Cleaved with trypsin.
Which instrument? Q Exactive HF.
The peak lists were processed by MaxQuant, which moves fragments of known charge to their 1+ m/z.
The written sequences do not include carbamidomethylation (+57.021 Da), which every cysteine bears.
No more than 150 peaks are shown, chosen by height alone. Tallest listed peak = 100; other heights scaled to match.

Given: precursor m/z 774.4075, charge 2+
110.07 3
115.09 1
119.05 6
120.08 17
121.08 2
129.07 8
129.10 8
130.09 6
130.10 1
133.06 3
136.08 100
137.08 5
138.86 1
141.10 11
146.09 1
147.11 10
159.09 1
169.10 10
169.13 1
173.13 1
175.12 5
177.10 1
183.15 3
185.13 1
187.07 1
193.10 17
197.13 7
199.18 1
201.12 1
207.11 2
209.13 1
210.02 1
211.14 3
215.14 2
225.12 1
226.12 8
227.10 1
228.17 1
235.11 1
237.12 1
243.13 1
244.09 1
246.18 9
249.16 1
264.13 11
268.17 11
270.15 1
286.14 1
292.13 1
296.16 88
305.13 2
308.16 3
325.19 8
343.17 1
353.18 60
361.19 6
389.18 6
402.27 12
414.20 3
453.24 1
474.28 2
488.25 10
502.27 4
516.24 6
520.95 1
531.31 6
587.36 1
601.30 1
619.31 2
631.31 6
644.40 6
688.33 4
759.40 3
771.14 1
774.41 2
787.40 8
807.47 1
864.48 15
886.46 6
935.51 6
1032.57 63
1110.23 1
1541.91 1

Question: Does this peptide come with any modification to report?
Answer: Yes, record cyclisation to pyroglutamate on the N-terminus.

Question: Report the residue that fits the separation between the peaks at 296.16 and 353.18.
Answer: The gap equals 57.02 and corresponds to glycine (G), which has a residue mass of 57.02.

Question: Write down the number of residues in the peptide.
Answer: The peptide is 15 residues long.

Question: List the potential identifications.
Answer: (-17.03)-QIAGYPAGYLEGVVK
ID confidence: 0.99

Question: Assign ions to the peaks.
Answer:
136.08,immonium Y
296.16,b3+
1032.57,y10+
353.18,b4+
864.48,y8+
402.27,y4+
268.17,a3+
141.10,PA-CO internal
147.11,y1+
488.25,a5+
169.10,PA internal
246.18,y2+
325.19,a4+
129.10,y1-H2O+
226.12,PAG internal
129.07,AG internal
197.13,a2+
531.31,y5+
935.51,y9+
130.09,y1-NH3+
644.40,y6+
389.18,AGYP internal
631.31,PAGYLE internal
516.24,b5+
137.08,immonium Y isotope
502.27,PAGYL internal
215.14,LE-CO internal
774.41,precursor++
207.11,b2-H2O+
286.14,EGV internal
225.12,b2+
243.13,LE internal
228.17,y2-H2O+
187.07,EG internal
292.13,AGY internal
185.13,IA internal
807.47,y7+

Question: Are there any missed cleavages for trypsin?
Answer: No.